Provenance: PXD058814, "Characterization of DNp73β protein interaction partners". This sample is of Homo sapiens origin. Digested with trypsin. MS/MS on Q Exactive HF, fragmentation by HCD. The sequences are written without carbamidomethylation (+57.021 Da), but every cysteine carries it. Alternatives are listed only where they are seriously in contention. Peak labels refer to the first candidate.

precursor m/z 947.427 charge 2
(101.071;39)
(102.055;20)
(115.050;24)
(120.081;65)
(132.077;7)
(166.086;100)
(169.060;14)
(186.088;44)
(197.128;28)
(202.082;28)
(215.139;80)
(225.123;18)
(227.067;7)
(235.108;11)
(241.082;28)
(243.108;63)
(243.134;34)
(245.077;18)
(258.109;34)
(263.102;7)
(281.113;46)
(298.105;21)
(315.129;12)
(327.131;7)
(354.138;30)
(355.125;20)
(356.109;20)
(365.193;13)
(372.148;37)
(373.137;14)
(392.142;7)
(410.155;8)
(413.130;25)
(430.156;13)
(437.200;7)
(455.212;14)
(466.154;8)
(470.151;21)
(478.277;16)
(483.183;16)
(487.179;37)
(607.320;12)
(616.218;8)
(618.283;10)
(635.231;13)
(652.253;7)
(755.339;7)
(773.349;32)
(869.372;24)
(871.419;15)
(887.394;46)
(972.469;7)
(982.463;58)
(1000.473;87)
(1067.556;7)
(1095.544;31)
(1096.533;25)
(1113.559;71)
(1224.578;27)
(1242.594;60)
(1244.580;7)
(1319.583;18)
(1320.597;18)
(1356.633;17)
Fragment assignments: 166.086 (y1+ +F) | 281.113 (y2+ +D) | 410.155 (y3+ +E) | 652.253 (y6+ +GGQ) | 243.134 (b2+ +EI) | 773.349 (b6+) | 887.394 (b7+ +N) | 1000.473 (b8+ +L) | 1113.559 (b9+ +L) | 1242.594 (b10+ +E) | 1356.633 (b12+ +GG) | 263.102 (y2-H2O+) | 392.142 (y3-H2O+) | 635.231 (y6-NH3+) | 225.123 (b2-H2O+) | 455.212 (b4-H2O+) | 618.283 (b5-H2O+) | 755.339 (b6-H2O+) | 869.372 (b7-H2O+) | 982.463 (b8-H2O+) | 1095.544 (b9-H2O+) | 1096.533 (b9-NH3+) | 1224.578 (b10-H2O+) | 102.055 (a1+) | 215.139 (a2+) | 115.050 (internal-GG) | 186.088 (internal-GQ) | 227.067 (internal-ED-H2O) | 243.108 (internal-GGQ) | 245.077 (internal-ED) | 258.109 (internal-QE) | 315.129 (internal-GQE) | 355.125 (internal-QED-H2O) | 365.193 (internal-HNL) | 372.148 (internal-EGGQ) | 373.137 (internal-QED) | 430.156 (internal-GQED) | 478.277 (internal-HNLL) | 101.071 (imm Q) | 120.081 (imm F)
Top candidate: EIETYHNLLEGGQEDF
Posterior probability: 0.99
Modifications: none
Bond coverage: 10 of 15
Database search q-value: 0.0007
From protein: Keratin, type I cytoskeletal 9 (KRT9, P35527)
Position in protein: 450-465
Taxon: Homo sapiens
Neutral mass: 1892.839 Da
Termini: one end was not made by the enzyme
Order not fixed by the main ion series: E1-I2, E3-H6